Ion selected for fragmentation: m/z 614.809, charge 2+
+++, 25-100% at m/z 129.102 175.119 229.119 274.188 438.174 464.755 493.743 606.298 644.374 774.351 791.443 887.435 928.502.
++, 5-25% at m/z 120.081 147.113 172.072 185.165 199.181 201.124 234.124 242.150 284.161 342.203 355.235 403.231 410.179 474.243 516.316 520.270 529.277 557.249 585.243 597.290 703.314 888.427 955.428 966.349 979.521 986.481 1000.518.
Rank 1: GNEHFQLEVR
Confidence in the match: very strong
Not ruled out: none found
Theoretical neutral mass: 1227.5996 Da; Bond coverage: 8 of 9; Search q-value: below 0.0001; Observed mass: 1227.603 Da; Order not shown by the fragments: G1-N2
Peak assignments:
mz,ion
120.081,immonium F
172.072,b2
175.119,y1
201.124,int(EV-CO)
229.119,int(EV)
242.150,int(QL)
274.188,y2
342.203,int(LEV)
403.231,y3
410.179,a4
438.174,b4
464.755,y7^2
516.316,y4
520.270,y8-H2O^2
529.277,y8^2
557.249,a5
585.243,b5
606.298,prec-NH3^2
644.374,y5
791.443,y6
928.502,y7
955.428,b8

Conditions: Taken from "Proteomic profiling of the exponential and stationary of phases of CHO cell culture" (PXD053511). The biological material was derived from Cricetulus griseus. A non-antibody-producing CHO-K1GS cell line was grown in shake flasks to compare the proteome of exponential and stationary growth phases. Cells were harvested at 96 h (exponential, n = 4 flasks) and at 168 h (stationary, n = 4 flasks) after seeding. Experimental condition: strain: CHO-K1GS (non-antibody producing); material: cell pellet; medium: CD FortiCHO with 4 mM L-glutamine; treatment: cycloheximide before harvest; dose: 100 µg/ml for 5 min; time: 96 h (exponential phase). Digestion: trypsin. Fragmentation: HCD; instrument: Orbitrap Eclipse.